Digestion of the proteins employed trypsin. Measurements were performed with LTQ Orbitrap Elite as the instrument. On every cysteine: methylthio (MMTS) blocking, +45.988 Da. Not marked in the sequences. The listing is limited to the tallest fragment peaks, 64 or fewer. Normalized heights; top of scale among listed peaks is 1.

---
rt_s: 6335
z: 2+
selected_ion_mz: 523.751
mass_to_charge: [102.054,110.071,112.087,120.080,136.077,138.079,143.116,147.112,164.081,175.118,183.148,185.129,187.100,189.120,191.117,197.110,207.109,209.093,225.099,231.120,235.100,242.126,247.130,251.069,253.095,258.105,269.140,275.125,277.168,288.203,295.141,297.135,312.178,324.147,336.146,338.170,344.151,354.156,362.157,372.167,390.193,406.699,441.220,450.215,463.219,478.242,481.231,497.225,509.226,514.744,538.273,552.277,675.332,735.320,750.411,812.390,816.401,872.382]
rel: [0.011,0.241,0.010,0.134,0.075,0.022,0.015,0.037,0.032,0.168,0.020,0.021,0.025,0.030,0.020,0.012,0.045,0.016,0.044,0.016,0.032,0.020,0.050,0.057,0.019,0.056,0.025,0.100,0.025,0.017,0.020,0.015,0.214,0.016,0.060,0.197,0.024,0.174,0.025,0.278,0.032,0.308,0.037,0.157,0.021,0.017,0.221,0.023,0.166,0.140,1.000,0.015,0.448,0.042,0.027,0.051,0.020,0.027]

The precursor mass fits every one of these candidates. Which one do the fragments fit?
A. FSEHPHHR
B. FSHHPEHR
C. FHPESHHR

B. Matched fragment ions of the b and y series: 7 for A, 13 for B and 5 for C.

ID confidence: 99%
Matched peaks: imm(E) = 102.054 | imm(H) = 110.071 | imm(R-NH3) = 112.087 | imm(F) = 120.080 | y1 = 175.118 | int(SH) = 225.099 | int(HH-CO) = 247.130 | int(HH) = 275.125 | y2 = 312.178 | y5²⁺ = 338.170 | b3-H2O = 354.156 | int(SHH) = 362.157 | b3 = 372.167 | y6²⁺ = 406.699 | y3 = 441.220 | y7²⁺ = 450.215 | a4 = 481.231 | b4 = 509.226 | p-H2O²⁺ = 514.744 | y4 = 538.273 | y5 = 675.332 | b6 = 735.320 | y6 = 812.390 | b7 = 872.382